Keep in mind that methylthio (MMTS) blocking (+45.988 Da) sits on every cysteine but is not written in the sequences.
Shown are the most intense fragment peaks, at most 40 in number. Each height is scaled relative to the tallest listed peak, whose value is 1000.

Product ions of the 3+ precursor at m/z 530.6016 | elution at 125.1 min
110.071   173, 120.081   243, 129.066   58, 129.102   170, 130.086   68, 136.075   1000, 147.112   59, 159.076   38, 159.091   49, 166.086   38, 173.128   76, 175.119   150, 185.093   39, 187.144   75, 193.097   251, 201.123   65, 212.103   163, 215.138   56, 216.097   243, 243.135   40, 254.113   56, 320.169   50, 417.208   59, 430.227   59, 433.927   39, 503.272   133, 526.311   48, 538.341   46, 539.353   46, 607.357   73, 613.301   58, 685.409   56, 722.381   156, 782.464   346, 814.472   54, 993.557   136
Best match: TNMYSPNPFHLLR (0.99)
Mass error: +0.6 ppm; Cleavages seen: 6 of 12; Measured neutral mass: 1588.783 Da
Ions assigned: imm. H (110.071); imm. F (120.081); imm. Y (136.075); y1 (175.119); internal SP (185.093); internal PN (212.103); b2 (216.097); y4 (538.341); y5 (685.409); y6 (782.464); y8 (993.557)

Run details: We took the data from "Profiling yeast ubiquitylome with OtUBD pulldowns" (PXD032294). The sample originates from Saccharomyces cerevisiae. Sample details: material: whole cell lysate, affinity pulldown eluate; medium: YPD; time: mid-exponential phase. Peptides were produced with trypsin as the protease. What were the spectra measured on? Q Exactive.